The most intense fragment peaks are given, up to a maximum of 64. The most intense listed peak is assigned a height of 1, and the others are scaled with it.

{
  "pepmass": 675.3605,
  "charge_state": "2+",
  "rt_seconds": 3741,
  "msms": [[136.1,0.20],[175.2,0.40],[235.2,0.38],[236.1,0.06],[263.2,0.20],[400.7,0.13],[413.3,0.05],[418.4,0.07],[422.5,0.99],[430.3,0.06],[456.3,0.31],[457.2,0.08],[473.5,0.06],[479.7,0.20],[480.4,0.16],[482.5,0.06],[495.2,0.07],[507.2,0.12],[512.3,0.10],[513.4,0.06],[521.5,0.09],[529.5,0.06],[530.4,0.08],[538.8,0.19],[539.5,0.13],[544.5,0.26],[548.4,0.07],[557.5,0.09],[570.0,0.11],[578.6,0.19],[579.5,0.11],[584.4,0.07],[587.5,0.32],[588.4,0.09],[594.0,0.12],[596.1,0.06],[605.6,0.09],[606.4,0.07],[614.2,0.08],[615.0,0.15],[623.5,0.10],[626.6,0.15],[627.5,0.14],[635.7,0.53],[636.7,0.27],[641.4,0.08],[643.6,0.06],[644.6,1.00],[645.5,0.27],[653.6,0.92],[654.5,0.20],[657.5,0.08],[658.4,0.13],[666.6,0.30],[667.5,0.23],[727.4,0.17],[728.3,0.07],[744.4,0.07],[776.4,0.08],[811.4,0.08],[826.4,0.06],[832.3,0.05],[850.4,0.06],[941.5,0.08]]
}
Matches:
1) YVEDVTNVVRR: 99%
Theoretical neutral mass: 1348.7099 Da; Intensity explained: 32%; Backbone bonds with an ion: 8 of 10; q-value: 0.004; Taxon: Mus musculus; Stretches of unproven order: T6-N7, V9-R10
Assigned peaks: {"y1": 175.2, "y3": 430.3, "y4": 529.5, "y6": 744.4, "y7++": 422.5, "y8++": 479.7, "y9++": 544.5, "y10++": 594.0, "b2": 263.2, "b4": 507.2, "y4-NH3": 512.3, "y6-NH3": 727.4, "y7-NH3": 826.4, "y8-NH3": 941.5, "a2": 235.2, "precursor-H2O++": 666.6, "y6-NH3 iso1": 728.3}

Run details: The biological material was derived from Mus musculus. Sample details: material: foetal testis; time: embryonic day 16.5; genotype: Spocd1 HA-tagged (Spocd1HA/+); treatment: benzonase; extract: anti-HA immunoprecipitation. The peptides result from digestion with trypsin. Spectra were acquired by HCD fragmentation; the instrument was Orbitrap Fusion Lumos. MS2 resolution: low (0.5 m/z tolerance).